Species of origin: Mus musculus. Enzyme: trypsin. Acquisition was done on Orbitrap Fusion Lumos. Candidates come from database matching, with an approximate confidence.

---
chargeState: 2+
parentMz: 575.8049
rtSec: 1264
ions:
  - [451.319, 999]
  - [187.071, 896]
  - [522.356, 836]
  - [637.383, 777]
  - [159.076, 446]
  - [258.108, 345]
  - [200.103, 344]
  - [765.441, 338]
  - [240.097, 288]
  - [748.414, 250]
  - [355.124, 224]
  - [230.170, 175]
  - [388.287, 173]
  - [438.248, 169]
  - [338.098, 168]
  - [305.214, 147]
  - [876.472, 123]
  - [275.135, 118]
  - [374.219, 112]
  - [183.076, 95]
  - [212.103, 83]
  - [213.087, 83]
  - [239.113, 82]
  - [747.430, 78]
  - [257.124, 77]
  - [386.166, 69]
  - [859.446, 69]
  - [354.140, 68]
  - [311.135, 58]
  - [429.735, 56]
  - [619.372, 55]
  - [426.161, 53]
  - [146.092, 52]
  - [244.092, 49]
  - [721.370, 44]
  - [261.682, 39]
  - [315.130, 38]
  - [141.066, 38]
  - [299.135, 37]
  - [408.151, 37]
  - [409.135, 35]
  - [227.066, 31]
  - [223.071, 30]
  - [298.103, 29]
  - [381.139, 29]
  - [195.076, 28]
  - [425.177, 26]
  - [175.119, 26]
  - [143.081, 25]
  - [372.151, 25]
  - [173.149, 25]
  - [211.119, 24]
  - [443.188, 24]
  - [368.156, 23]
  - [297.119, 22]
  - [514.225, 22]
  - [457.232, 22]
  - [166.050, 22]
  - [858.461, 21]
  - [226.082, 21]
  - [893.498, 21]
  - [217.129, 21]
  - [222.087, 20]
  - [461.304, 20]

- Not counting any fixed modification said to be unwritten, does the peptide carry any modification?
  Yes, a TMTpro tag on K8.

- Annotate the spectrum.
  451.319 (y(1)) | 522.356 (y(2)) | 637.383 (y(3)) | 765.441 (y(4)) | 893.498 (y(5)) | 187.071 (b(2)) | 258.108 (b(3)) | 386.166 (b(4)) | 514.225 (b(5)) | 619.372 (y(3)-18) | 747.430 (y(4)-18) | 748.414 (y(4)-17) | 374.219 (y(4)-18(2+)) | 876.472 (y(5)-17) | 438.248 (y(5)-18(2+)) | 240.097 (b(3)-18) | 368.156 (b(4)-18) | 159.076 (a(2)) | 143.081 (internal AA) | 200.103 (internal AQ) | 244.092 (internal QD) | 257.124 (internal QQ) | 315.130 (internal QDA) | 372.151 (internal QQD) | 443.188 (internal AQQD) | 305.214 (whole tag)

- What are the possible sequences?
  DAAQQDAK[TMTpro]
Certainty: 0.99